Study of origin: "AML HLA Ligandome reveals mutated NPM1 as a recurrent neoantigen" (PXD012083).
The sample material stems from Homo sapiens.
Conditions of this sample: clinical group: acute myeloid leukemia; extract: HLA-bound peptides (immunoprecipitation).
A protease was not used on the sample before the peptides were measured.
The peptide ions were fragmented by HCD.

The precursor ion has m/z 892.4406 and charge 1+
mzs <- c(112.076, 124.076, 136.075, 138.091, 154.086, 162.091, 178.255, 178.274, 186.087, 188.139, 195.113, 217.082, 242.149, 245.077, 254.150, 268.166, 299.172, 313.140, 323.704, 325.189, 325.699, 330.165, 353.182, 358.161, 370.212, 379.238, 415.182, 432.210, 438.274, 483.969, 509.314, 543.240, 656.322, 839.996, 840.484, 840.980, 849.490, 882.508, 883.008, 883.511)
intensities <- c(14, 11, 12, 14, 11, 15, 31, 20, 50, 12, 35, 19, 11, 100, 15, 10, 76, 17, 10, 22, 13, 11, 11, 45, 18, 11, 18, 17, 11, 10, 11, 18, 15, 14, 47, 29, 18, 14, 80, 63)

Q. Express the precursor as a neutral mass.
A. The calculation (m/z − 1.00728) × 1 returns 891.433 Da.

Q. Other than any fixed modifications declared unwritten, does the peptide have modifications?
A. Negative.

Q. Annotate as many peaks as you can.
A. b2 at 245.077 | internal IGQ at 299.172 | b3 at 358.161 | a2 at 217.082 | b4 at 415.182 | b5 at 543.240 | b6 at 656.322 | a3 at 330.165

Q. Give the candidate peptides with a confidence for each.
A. DEIGQLAF
Confidence: 0.98
Next best: none

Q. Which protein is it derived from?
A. Activating signal cointegrator 1 complex subunit 3 (ASCC3, Q8N3C0), residues 464 to 471.

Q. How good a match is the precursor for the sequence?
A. The calculated m/z equals 892.4411; accordingly, the error equals -0.5 ppm.

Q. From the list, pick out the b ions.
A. b2, b3, b4, b5 and b6.